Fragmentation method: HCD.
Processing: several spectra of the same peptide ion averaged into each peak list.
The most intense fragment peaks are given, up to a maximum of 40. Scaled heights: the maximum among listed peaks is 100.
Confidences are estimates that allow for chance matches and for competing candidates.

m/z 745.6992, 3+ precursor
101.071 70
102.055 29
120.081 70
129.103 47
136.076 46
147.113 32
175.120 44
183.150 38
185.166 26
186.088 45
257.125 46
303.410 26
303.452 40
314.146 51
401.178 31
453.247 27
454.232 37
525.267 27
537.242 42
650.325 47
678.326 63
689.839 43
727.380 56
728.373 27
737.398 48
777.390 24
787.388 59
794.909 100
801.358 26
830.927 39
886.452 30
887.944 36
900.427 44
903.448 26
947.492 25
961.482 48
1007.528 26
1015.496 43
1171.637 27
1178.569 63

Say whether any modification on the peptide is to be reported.
Yes. Mods: dioxidation on W18.

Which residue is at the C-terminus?
Arginine, written R.

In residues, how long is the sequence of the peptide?
It has 19 residues.

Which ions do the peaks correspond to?
immonium Q 101.071
immonium E 102.055
immonium F 120.081
immonium Y 136.076
y1 175.120
b2 186.088
b3 314.146
y4 537.242
y5 650.325
y11²⁺ 689.839
y6 787.388
y13²⁺ 794.909
y7 886.452
y15²⁺ 887.944
y16²⁺ 961.482
y8 1015.496
y9 1178.569

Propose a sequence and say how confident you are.
ANQFDAPISIYEVHLGSW(diox)R
Confidence: very high

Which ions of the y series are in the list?
y1, y4, y5, y6, y7, y8, y9, y11, y13, y15 and y16.

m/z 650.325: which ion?
Identity of m/z 650.325: y5 - the last 5 residues (LGSWR), charge 1+.

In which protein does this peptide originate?
1,4-alpha-glucan branching enzyme GlgB (glgB, P07762), residues 236 to 254.